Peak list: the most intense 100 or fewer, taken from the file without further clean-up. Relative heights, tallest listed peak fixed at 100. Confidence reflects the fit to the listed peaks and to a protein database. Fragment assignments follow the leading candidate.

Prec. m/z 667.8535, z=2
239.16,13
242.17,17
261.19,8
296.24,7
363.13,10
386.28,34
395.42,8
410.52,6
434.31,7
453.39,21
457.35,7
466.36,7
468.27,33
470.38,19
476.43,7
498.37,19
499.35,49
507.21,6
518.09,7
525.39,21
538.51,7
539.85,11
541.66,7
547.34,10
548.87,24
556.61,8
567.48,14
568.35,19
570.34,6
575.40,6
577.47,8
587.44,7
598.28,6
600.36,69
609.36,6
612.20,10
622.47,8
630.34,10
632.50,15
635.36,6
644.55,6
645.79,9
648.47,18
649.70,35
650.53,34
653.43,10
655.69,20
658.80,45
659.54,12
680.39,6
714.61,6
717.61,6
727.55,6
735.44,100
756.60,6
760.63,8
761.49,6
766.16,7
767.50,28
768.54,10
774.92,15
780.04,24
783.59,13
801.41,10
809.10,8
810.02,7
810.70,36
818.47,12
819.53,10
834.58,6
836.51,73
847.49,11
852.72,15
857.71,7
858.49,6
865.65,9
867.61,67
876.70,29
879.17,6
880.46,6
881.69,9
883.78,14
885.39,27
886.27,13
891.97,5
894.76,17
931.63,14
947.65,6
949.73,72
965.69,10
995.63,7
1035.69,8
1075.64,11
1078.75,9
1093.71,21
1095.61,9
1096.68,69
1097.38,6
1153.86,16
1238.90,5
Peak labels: 239.16 -> y2 +GY, 386.28 -> y3 +F, 499.35 -> y4 +L, 600.36 -> y5 +T, 810.70 -> y7 +PL, 867.61 -> y8 +G, 1093.71 -> y10 +PE, 242.17 -> b2 +LQ, 468.27 -> b4 +PE, 525.39 -> b5 +G, 622.47 -> b6 +P, 735.44 -> b7 +L, 836.51 -> b8 +T, 949.73 -> b9 +L, 1096.68 -> b10 +F, 1153.86 -> b11 +G, 1075.64 -> y10-H2O, 717.61 -> b7-H2O, 818.47 -> b8-H2O, 931.63 -> b9-H2O, 1078.75 -> b10-H2O, 658.80 -> precursor-H2O^2
Suggested sequence: LQPEGPLTLFGY
Confidence in the match: secure
Lower-ranked matches: none
Modifications: none
Error: +0.5 ppm
Backbone bonds with an ion: 9 of 11
Taxon: Bacillus subtilis
Precursor neutral mass: 1333.692 Da
Termini: one end was not made by the enzyme
Order taken from the database: L1-Q2, P3-E4

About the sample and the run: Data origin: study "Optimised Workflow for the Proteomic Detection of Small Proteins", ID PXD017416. The sample was taken from Bacillus subtilis subsp. subtilis str. 168. Conditions of this sample: strain: 168 trp+; material: cells; extract: trypsin digest; method: LTQ Orbitrap Elite, CID. Digestion of the proteins employed trypsin. The experiment used CID for fragmentation. Low-resolution MS/MS; allow 0.5 m/z on fragment masses.